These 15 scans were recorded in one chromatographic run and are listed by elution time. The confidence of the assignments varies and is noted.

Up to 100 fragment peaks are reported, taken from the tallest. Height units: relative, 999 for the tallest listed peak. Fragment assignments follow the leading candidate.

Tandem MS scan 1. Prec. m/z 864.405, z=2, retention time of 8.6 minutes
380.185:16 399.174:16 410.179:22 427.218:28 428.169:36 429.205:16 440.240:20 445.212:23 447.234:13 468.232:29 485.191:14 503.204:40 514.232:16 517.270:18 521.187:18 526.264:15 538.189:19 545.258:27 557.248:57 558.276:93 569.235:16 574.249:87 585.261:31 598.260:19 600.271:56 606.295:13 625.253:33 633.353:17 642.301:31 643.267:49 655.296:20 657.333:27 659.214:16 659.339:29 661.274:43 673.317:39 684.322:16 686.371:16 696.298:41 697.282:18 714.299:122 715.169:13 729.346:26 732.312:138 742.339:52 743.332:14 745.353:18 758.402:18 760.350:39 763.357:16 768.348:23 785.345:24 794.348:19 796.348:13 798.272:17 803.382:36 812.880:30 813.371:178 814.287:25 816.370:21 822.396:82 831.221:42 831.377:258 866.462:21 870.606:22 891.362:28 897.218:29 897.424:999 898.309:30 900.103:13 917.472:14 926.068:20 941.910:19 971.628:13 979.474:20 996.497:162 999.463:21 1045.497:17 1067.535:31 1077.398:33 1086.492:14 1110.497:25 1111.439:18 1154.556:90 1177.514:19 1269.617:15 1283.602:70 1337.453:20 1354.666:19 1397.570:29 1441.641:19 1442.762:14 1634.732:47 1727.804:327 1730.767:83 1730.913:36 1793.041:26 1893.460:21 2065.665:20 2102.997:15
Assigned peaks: 642.301 is y6 | 729.346 is y7 +S | 897.424 is y9 +PA | 996.497 is y10 +V | 1067.535 is y11 +A | 1154.556 is y12 +S | 1283.602 is y13 +E | 1354.666 is y14 +A | 445.212 is b5 | 574.249 is b6 +E | 661.274 is b7 +S | 732.312 is b8 +A | 831.377 is b9 +V | 999.463 is b11 +PA | 1086.492 is b12 +S | 745.353 is b16++ | 979.474 is y10-NH3 | 428.169 is b5-NH3 | 643.267 is b7-H2O | 714.299 is b8-H2O | 813.371 is b9-H2O | 1634.732 is b17-H2O | 803.382 is a9 | 1727.804 is p
Assignment: ASQSAESAVPASSSKTYG, 99%
Monoisotopic mass: 1726.8010 Da; Observed mass: 1726.795 Da

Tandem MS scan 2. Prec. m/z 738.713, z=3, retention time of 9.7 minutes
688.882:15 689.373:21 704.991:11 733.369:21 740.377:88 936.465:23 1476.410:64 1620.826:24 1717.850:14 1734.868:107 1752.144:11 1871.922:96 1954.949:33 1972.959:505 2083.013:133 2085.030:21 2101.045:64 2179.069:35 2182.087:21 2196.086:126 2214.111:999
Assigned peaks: 688.882 is y11++ | 1620.826 is y13 +ED | 1734.868 is y14 +N | 1871.922 is y15 +H | 936.465 is y15++ | 1972.959 is y16 +T | 2101.045 is y17 +Q | 1717.850 is y14-NH3 | 1954.949 is y16-H2O | 2083.013 is y17-H2O | 2214.111 is p
Assignment: IQTHNEDVLEYKRRNGLE, 90%
Monoisotopic mass: 2213.1189 Da; Observed mass: 2213.117 Da

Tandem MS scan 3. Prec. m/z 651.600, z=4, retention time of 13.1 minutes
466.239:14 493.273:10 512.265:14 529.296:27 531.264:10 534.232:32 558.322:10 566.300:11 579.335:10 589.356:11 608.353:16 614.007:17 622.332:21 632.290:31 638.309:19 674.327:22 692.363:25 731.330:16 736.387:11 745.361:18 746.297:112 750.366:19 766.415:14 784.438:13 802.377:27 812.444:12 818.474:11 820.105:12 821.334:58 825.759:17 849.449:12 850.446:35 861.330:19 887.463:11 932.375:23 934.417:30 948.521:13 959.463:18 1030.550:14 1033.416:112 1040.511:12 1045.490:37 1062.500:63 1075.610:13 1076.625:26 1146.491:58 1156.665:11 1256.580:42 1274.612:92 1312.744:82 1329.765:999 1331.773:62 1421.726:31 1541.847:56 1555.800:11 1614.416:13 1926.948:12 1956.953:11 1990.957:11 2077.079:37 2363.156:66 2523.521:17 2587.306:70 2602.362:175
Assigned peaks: 466.239 is y4 | 622.332 is y6 +GV | 849.449 is y8 +NL | 948.521 is y9 +V | 1076.625 is y10 +K | 1329.765 is y12 +PR | 1541.847 is y14 +PD | 692.363 is y18+++ | 825.759 is y22+++ | 529.296 is b5 | 1274.612 is b11 | 608.353 is y11-NH3++ | 1312.744 is y12-NH3 | 512.265 is b5-NH3 | 1045.490 is b9-NH3 | 1256.580 is b11-H2O | 534.232 is internal DFRD
Assignment: KLTADFRDDPDPRKVNLGVGAYR, 90%
Monoisotopic mass: 2602.3616 Da; Observed mass: 2602.371 Da

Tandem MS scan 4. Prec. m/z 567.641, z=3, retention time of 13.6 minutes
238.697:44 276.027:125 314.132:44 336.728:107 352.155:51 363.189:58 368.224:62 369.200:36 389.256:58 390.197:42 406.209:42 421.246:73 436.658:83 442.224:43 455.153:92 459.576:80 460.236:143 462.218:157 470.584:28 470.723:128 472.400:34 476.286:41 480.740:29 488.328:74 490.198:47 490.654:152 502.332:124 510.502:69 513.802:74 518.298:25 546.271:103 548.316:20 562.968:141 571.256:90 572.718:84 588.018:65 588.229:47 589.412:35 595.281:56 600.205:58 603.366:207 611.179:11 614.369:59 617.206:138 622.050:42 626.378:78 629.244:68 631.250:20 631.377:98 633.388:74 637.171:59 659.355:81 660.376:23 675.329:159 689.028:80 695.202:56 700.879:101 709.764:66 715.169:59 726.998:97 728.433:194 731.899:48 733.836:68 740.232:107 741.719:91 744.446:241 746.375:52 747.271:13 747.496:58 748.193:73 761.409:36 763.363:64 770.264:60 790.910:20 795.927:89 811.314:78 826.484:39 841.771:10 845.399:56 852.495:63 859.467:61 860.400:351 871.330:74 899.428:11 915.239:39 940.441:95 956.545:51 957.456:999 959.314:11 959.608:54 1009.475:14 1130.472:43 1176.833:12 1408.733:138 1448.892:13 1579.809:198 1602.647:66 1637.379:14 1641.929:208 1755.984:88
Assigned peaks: 363.189 is y3 +ESK | 460.236 is y4 +P | 675.329 is y6 +SQ | 746.375 is y7 +A | 860.400 is y8 +N | 957.456 is y9 +P | 518.298 is b4 | 631.377 is b5 +L | 513.802 is b9++ | 442.224 is y4-H2O | 940.441 is y9-NH3 | 470.723 is y9-NH3++ | 548.316 is b10-H2O++ | 314.132 is internal PES | 389.256 is internal KFL | 595.281 is internal PNASQP
Assignment: LEKFLIPNASQPESK, 99%
Monoisotopic mass: 1699.9145 Da; Observed mass: 1699.901 Da

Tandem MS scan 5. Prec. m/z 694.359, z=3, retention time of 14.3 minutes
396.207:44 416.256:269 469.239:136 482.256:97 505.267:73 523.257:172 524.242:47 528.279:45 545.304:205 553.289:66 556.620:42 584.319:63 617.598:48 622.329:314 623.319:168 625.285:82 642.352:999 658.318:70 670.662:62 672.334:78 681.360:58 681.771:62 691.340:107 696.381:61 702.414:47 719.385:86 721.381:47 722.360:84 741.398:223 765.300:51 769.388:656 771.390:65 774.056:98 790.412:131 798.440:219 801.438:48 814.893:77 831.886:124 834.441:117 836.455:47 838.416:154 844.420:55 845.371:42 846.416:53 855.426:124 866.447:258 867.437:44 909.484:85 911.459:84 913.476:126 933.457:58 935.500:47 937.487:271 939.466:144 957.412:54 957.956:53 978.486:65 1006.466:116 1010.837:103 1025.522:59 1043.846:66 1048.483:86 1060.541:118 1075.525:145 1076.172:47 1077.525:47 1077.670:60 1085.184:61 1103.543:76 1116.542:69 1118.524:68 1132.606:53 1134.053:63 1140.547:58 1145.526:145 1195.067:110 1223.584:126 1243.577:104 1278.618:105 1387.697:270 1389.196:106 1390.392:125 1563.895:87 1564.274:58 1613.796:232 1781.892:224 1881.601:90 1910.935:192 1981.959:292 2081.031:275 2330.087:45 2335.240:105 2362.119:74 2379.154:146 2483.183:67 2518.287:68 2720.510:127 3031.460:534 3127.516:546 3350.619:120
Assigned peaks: 416.256 is y4 | 545.304 is y5 +E | 642.352 is y6 +P | 798.440 is y8 +GV | 913.476 is y9 +D | 1781.892 is y17 | 1910.935 is y18 +E | 1981.959 is y19 +A | 528.279 is y5-NH3 | 2081.031 is p
Assignment: VAEDAVSRPKDDGVPEVRAA, 90%
Monoisotopic mass: 2080.0549 Da; Observed mass: 2080.055 Da

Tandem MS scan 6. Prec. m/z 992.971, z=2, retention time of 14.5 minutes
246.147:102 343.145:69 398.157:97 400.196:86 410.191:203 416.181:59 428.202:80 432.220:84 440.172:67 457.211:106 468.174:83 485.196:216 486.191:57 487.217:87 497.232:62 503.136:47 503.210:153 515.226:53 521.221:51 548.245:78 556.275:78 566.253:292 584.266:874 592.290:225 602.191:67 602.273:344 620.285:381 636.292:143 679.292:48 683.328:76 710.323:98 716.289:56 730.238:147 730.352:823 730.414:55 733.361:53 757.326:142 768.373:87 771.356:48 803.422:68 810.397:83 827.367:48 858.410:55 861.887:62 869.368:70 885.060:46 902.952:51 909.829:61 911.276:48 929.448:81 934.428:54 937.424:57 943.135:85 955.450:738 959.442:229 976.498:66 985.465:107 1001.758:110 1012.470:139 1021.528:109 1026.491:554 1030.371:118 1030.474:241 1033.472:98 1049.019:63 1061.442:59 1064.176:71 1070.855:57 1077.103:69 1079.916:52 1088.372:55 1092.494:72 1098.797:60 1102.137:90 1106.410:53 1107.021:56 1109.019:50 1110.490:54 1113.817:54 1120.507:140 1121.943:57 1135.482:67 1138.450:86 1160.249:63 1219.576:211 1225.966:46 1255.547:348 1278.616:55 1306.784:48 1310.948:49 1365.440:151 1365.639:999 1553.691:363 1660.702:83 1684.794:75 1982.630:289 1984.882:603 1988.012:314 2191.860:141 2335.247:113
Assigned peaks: 246.147 is y2 +VQ | 432.220 is y3 +W | 730.352 is y6 +PSN | 858.410 is y7 +Q | 955.450 is y8 +P | 1026.491 is y9 +A | 1365.639 is y12 +PNQ | 521.221 is b6 | 620.285 is b7 +V | 959.442 is b10 +PNQ | 1030.474 is b11 +A | 1553.691 is b16 | 416.181 is b5-H2O | 503.210 is b6-H2O | 602.273 is b7-H2O | 1012.470 is b11-H2O | 1110.490 is b12-NH3 | 592.290 is a7 | 400.196 is internal NWV | 710.323 is internal PQPSNW
Assignment: STASSSVPNQAPQPSNWVQ, 90%
Monoisotopic mass: 1983.9286 Da; Observed mass: 1983.927 Da

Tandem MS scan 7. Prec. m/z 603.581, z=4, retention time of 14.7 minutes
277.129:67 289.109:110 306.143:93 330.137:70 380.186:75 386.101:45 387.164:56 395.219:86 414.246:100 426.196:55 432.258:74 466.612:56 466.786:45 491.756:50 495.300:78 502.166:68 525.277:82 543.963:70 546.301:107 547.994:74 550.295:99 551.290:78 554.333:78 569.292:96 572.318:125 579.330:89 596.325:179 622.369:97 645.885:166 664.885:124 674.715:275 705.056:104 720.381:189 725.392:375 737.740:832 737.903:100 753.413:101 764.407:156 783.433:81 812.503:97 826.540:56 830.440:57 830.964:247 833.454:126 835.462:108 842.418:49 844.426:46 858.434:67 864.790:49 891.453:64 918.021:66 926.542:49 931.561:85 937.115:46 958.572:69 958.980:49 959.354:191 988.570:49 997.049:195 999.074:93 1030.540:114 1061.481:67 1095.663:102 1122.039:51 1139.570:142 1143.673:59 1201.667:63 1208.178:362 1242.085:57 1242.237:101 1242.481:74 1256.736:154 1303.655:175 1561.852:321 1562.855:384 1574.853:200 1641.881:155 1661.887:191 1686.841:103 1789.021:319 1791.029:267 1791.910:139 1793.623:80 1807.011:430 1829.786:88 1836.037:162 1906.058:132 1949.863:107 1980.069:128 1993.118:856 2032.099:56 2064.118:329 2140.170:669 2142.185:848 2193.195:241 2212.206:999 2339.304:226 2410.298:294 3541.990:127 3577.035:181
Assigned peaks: 306.143 is y2 +WT | 931.561 is y7 | 1561.852 is y14 | 830.964 is y15++ +V | 1789.021 is y16 +K | 1993.118 is y18 +GF | 2140.170 is y19 +F | 737.740 is y20+++ +A | 997.049 is b19++ | 1201.667 is y10-NH3 | 2193.195 is y20-H2O | 432.258 is internal GFKV | 1562.855 is y14 iso1
Assignment: AEAFGFKVNASASSLKKKQIWT, 90%
Monoisotopic mass: 2410.3009 Da; Observed mass: 2410.295 Da

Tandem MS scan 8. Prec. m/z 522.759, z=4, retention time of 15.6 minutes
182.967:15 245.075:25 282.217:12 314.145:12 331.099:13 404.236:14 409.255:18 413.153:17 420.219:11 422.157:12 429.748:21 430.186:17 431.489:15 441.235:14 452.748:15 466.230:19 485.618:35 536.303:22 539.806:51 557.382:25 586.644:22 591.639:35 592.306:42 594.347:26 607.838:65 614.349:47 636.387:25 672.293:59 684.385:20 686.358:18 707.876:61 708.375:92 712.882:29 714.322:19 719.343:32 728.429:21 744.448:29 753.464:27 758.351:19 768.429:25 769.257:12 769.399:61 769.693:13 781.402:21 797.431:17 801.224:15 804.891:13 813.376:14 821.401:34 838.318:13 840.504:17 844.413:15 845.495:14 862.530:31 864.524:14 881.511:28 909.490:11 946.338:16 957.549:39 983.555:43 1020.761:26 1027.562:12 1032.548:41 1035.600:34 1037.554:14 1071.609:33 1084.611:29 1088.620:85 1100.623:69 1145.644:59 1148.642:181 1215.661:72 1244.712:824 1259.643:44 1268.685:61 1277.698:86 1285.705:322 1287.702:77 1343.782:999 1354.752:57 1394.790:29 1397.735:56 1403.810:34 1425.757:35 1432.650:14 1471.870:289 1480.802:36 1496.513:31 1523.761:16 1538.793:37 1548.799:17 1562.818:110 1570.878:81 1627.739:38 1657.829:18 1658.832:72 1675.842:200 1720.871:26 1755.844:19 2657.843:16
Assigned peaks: 728.429 is y5 | 1100.623 is y9 | 607.838 is y10++ +N | 1285.705 is y11 +A | 707.876 is y12++ +E | 781.402 is y13++ +F | 1675.842 is y14 +N | 591.639 is y15+++ +P | 245.075 is b2 +DE | 441.235 is y3-H2O | 768.429 is y6-NH3 | 881.511 is y7-NH3 | 1268.685 is y11-NH3 | 1397.735 is y12-NH3 | 1657.829 is y14-H2O | 1658.832 is y14-NH3 | 708.375 is y12++ iso1
Assignment: DEAPNFEANTTIGRIRFH, 99%
Monoisotopic mass: 2087.0185 Da; Observed mass: 2087.007 Da

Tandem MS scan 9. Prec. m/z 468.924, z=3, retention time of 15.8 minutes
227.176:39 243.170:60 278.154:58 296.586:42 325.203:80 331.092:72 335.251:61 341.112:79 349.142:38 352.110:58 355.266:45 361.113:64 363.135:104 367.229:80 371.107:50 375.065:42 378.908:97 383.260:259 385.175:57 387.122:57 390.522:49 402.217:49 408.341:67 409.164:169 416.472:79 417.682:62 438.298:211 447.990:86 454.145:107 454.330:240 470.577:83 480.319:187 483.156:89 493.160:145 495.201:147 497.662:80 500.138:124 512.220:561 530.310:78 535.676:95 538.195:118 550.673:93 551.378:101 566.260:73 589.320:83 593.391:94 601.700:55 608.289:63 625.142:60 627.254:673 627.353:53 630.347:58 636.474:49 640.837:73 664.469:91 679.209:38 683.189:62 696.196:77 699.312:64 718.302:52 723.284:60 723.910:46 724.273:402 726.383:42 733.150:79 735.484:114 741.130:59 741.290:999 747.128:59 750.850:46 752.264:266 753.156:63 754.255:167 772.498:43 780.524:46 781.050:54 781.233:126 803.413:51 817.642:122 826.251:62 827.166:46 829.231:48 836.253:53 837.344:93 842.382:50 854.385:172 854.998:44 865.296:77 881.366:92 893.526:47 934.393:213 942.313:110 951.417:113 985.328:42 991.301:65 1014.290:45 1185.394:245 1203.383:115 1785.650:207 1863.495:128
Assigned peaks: 512.220 is y4 | 627.254 is y5 +D | 741.290 is y6 +N | 854.385 is y7 +L | 951.417 is y8 +P | 454.330 is b4 | 551.378 is b5 +P | 664.469 is b6 +L | 893.526 is b8 +ND | 495.201 is y4-NH3 | 723.284 is y6-H2O | 724.273 is y6-NH3 | 837.344 is y7-NH3 | 934.393 is y8-NH3 | 636.474 is a6 | 355.266 is internal KLL | 699.312 is internal PLNDCR
Assignment: VKLLPLNDCRYA, 90%
Monoisotopic mass: 1403.7595 Da; Observed mass: 1403.750 Da

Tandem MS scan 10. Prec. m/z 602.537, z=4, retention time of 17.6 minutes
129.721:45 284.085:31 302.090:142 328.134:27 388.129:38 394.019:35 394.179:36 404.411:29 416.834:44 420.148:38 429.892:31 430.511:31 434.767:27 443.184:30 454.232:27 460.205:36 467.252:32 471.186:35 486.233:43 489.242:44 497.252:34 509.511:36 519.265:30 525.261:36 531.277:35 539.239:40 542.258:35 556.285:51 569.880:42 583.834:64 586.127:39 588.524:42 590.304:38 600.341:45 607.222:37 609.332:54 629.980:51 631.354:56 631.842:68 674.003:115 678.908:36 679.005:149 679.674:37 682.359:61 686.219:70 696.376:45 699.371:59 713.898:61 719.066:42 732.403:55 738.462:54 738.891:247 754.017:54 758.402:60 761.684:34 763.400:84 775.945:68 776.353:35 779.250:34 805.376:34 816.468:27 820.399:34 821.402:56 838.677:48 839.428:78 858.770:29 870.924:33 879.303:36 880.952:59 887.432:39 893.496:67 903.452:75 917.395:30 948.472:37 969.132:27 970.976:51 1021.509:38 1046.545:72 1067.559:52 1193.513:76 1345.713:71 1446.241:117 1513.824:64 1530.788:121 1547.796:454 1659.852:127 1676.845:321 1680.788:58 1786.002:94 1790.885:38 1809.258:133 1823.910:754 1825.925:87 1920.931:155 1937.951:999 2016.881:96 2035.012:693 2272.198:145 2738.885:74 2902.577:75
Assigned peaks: 738.891 is y12++ | 1547.796 is y13 +A | 1676.845 is y14 +E | 1823.910 is y15 +F | 1937.951 is y16 +N | 2035.012 is y17 +P | 679.005 is y17+++ | 1345.713 is y11-NH3 | 1530.788 is y13-NH3 | 903.452 is y15-H2O++ | 1920.931 is y16-NH3 | 284.085 is b3-H2O
Assignment: GDEAPNFEANTTIGRIRFHDF, 90%
Monoisotopic mass: 2406.1353 Da; Observed mass: 2406.119 Da

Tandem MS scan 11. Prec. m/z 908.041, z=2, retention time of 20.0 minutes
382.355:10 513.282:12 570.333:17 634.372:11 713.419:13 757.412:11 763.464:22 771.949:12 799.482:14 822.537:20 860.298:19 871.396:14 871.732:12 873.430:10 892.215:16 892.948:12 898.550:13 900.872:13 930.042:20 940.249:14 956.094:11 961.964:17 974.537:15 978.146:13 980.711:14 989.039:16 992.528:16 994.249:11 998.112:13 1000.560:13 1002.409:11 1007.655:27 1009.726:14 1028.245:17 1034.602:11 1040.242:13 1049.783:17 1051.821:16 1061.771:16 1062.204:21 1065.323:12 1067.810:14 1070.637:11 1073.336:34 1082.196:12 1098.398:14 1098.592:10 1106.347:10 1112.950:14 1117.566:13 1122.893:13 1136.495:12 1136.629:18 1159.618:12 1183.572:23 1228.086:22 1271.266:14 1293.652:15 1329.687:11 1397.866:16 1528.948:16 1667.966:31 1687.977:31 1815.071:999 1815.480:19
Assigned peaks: 763.464 is y12++ | 1815.071 is p
Assignment: FAAPFFIVRHQLLKK, 60%
Observed mass: 1814.067 Da

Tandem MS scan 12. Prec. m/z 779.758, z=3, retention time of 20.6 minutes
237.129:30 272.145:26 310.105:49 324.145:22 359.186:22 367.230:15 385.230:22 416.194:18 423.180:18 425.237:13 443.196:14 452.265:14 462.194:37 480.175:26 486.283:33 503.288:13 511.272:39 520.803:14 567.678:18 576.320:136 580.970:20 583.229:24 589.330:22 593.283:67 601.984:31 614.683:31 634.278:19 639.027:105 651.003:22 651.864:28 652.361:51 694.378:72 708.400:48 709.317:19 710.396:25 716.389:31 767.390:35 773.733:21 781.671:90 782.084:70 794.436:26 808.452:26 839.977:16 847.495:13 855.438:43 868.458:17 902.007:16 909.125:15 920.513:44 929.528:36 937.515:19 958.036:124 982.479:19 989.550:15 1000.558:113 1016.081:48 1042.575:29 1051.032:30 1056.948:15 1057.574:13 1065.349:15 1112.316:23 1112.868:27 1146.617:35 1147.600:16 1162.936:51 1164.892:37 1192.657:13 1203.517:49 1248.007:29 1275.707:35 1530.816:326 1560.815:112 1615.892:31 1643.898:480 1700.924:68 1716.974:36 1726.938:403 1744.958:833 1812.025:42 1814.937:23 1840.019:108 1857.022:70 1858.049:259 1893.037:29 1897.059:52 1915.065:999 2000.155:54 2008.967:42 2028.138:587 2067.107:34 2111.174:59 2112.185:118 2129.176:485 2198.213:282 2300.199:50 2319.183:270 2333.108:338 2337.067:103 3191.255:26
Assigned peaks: 310.105 is y3 +TSC | 423.180 is y4 +L | 593.283 is y6 +IG | 237.129 is b2 +VH | 452.265 is b4 +SK | 1146.617 is b10 | 651.864 is b12++ +GV | 708.400 is b13++ +L | 1530.816 is b14 +D | 1643.898 is b15 +I | 1744.958 is b16 +T | 1858.049 is b17 +I | 929.528 is b17++ | 1915.065 is b18 +G | 958.036 is b18++ | 2028.138 is b19 +L | 2129.176 is b20 +T | 462.194 is y5-H2O | 1042.575 is y20-NH3++ | 1726.938 is b16-H2O | 1840.019 is b17-H2O | 920.513 is b17-H2O++ | 1897.059 is b18-H2O | 2111.174 is b20-H2O | 2112.185 is b20-NH3 | 2198.213 is b21-H2O | 1716.974 is a16 | 2000.155 is a19
Assignment: VHSKPAREQLGVLDITIGLTSC, 99%
Monoisotopic mass: 2336.2522 Da; Observed mass: 2336.252 Da

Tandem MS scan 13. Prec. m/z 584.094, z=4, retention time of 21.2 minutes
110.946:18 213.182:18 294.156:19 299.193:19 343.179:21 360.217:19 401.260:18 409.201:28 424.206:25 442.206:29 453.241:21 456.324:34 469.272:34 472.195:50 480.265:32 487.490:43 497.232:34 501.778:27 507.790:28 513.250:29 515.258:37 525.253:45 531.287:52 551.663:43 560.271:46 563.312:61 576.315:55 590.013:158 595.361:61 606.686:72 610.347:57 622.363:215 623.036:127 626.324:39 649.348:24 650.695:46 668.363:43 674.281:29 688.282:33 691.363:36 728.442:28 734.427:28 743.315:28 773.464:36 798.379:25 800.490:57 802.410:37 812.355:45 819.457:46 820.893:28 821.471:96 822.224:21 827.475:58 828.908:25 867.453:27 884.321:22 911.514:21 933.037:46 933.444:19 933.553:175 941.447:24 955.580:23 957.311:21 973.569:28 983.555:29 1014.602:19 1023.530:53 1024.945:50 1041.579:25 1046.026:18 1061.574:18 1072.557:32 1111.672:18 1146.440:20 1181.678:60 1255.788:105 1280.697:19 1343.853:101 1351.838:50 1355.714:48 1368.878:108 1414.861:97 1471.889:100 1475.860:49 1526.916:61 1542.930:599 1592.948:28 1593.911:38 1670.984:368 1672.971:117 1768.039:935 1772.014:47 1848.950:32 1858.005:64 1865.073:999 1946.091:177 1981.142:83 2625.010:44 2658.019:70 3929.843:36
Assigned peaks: 456.324 is y4 | 1255.788 is y11 | 1368.878 is y12 +I | 1471.889 is y13 +C | 1542.930 is y14 +A | 1670.984 is y15 +Q | 1768.039 is y16 +P | 590.013 is y16+++ | 1865.073 is y17 +P | 933.037 is y17++ | 622.363 is y17+++ | 469.272 is b5 | 955.580 is y8-NH3 | 1351.838 is y12-NH3 | 827.475 is y15-NH3++
Assignment: AAVINPPQACILAVGRFRPVLK, 90%
Monoisotopic mass: 2332.3566 Da; Observed mass: 2332.347 Da

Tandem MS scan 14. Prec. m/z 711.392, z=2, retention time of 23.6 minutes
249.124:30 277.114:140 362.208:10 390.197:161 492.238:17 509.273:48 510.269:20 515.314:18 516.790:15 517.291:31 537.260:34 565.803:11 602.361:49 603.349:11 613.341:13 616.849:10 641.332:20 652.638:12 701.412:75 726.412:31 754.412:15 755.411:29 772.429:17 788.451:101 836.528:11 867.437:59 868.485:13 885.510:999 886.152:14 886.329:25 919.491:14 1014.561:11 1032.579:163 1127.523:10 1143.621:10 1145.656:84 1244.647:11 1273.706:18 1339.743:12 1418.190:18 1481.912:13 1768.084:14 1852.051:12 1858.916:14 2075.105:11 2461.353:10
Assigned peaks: 602.361 is y5 | 701.412 is y6 +V | 788.451 is y7 +S | 885.510 is y8 +P | 1032.579 is y9 +F | 516.790 is y9++ | 1145.656 is y10 +L | 277.114 is b2 +FE | 390.197 is b3 +L | 537.260 is b4 +F | 868.485 is y8-NH3 | 1014.561 is y9-H2O | 249.124 is a2 | 362.208 is a3 | 509.273 is a4 | 641.332 is internal PSVSRN
Assignment: FELFPSVSRNLL, 90%
Monoisotopic mass: 1420.7715 Da; Observed mass: 1420.769 Da

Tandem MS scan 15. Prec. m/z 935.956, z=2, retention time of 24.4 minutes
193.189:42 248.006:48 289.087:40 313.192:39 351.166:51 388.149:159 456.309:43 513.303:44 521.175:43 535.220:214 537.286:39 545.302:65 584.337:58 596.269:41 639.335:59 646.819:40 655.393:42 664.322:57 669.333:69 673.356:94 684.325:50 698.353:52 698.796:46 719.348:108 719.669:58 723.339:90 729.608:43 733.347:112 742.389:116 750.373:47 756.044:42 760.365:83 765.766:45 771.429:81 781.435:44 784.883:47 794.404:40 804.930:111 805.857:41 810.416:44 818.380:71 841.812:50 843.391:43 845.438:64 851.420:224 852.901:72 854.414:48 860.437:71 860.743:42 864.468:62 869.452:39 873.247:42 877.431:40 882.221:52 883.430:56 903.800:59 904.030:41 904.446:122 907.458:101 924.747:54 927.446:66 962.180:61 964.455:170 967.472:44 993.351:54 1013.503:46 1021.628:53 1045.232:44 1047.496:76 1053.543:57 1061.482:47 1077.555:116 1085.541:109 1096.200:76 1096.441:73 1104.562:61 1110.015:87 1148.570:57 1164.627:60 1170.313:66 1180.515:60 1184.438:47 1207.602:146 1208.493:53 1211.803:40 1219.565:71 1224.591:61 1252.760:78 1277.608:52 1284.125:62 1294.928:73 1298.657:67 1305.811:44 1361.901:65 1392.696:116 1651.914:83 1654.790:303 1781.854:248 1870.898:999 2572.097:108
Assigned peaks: 907.458 is y9 | 1077.555 is y11 +GL | 742.389 is y14++ +FMK | 289.087 is b2 +(ac)-MD | 388.149 is b3 +V | 535.220 is b4 +F | 964.455 is b8 | 1781.854 is b16 | 584.337 is y6-H2O | 1180.515 is b10-H2O | 927.446 is p-NH3++ | 1870.898 is p
Assignment: (ac)-MDVFMKGLSM(ox)AKEGVVA, 90%
Monoisotopic mass: 1869.9039 Da; Observed mass: 1869.897 Da

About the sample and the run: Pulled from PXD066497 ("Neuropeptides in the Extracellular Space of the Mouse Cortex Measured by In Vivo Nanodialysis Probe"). The sample originates from Mus musculus. Dialysate: collected in capillaries, C18 ZipTip cleanup. Tissue: three-step extraction (water, acidified acetone, 0.25% formic acid). nanoElute C18 column (75 µm x 150 mm), 0.1% formic acid/acetonitrile gradient, timsTOF Pro, DDA-PASEF or PRM-PASEF. Sample preparation did not include digestion with a protease. The measurements were made on timsTOF Pro.